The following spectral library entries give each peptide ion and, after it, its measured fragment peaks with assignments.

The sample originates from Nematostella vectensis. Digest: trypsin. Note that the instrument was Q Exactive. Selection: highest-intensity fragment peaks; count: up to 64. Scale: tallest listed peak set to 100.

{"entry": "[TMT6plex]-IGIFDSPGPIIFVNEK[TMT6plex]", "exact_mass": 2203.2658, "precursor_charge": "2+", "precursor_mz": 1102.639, "peaks": [[120.080, 3, "imm. F"], [155.081, 2, "internal-PG"], [176.159, 15], [183.148, 7, "internal-PI-CO"], [188.159, 8], [211.143, 2, "internal-PI"], [229.166, 2], [230.169, 100, "tag ion"], [252.133, 2, "internal-PGP"], [268.165, 2, "internal-GPI"], [313.242, 2], [315.258, 25, "a1"], [324.227, 2, "internal-PII"], [337.221, 9], [343.252, 28, "b1"], [365.217, 8, "internal-PGPI"], [376.274, 27, "y1"], [400.274, 31, "b2"], [450.305, 3], [456.337, 2], [478.300, 7, "internal-PGPII"], [485.363, 17, "a3"], [487.307, 2, "y2-H2O"], [505.315, 14, "y2"], [513.357, 34, "b3"], [619.357, 29, "y3"], [625.369, 4, "internal-PGPIIF"], [632.433, 2, "a4"], [660.424, 12, "b4"], [672.400, 2], [677.453, 2], [703.469, 3], [718.427, 17, "y4"], [724.435, 2], [775.451, 73, "b5"], [775.525, 2], [834.488, 8, "a6"], [844.474, 3, "b6-H2O"], [862.482, 22, "b6"], [865.494, 20, "y5"], [978.576, 10, "y6"], [1016.558, 8, "b8"], [1185.666, 2], [1188.712, 6, "y8"], [1198.698, 3, "a10"], [1226.689, 7, "b10"], [1245.736, 6, "y9"], [1325.761, 2, "y10-NH3"], [1339.774, 5, "b11"], [1342.785, 18, "y10"], [1412.796, 2, "y11-NH3"], [1429.815, 14, "y11"], [1486.837, 3, "b12"], [1544.829, 3, "y12"], [1586.914, 3], [1691.911, 3, "y13"], [1692.915, 6], [1829.992, 4], [1844.985, 2, "y15-NH3"], [1863.025, 6], [1976.094, 2], [2030.133, 4], [2047.135, 9], [2187.257, 7]]}
Estimated probability: 0.99